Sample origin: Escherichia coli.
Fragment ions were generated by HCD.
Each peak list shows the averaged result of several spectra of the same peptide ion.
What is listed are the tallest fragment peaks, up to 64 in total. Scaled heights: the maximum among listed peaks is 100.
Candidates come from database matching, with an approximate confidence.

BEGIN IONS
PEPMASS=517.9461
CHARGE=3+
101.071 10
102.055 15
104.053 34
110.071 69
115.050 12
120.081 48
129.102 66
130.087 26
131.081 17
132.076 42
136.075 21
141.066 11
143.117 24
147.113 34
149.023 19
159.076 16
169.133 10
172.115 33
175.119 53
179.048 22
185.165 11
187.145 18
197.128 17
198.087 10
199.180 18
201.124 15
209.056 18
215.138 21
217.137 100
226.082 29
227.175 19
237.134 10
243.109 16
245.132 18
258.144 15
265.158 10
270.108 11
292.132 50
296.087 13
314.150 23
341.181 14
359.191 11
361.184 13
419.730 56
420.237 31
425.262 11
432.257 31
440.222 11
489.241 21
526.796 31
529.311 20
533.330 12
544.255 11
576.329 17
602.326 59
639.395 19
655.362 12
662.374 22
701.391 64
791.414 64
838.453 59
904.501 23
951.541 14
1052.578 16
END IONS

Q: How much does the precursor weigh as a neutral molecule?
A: 1550.816 Da, found by subtracting 1.00728 from the m/z and multiplying the difference by 3.

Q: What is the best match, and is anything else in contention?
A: NQSAVTIHVLQGER - 99%

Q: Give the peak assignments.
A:
y1	175.12
y3	361.18
y4	489.24
y5	602.33
y6	701.39
y7	838.45
y7^2	419.73
y8	951.54
y9	1052.58
y9^2	526.80
y10^2	576.33
y12^2	655.36
b2	243.11
b2-17	226.08
int SAV	258.14
int SAVT	359.19
imm(Q)	101.07
imm(E)	102.06
imm(H)	110.07
y7^2 iso1	420.24

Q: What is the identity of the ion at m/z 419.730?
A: The ion at m/z 419.730 is y7^2, corresponding to the last 7 residues (HVLQGER), charge 2+.

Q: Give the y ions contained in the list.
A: y1, y3, y4, y5, y6, y7, y8, y9, y10 and y12.

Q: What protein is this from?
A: Chaperone protein DnaK (dnaK, P0A6Y8), residues 432 to 445.